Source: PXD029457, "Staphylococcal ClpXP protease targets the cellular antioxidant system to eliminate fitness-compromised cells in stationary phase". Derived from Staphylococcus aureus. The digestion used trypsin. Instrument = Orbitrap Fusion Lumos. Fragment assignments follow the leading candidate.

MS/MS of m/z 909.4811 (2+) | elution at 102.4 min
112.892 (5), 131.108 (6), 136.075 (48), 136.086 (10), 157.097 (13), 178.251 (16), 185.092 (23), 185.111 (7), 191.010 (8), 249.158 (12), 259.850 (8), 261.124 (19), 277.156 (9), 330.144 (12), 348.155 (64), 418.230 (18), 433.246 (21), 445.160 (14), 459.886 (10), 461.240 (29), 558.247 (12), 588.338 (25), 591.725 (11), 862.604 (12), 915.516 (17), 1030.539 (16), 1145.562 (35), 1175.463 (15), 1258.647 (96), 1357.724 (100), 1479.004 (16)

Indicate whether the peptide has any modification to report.
Yes. To be listed: acetylation on K12.

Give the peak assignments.
418.230: y4
588.338: y5
915.516: y8
1030.539: y9
1145.562: y10
1258.647: y11
1357.724: y12
185.092: b2
348.155: b3
461.240: b4
330.144: b3-H2O
157.097: a2
433.246: a4
249.158: internal YI-CO
261.124: internal PY
277.156: internal YI
445.160: internal DDVD
136.075: imm(Y)

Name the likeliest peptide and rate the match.
1) SPYIVLDDVDIK(+42.01)EAAK (90%)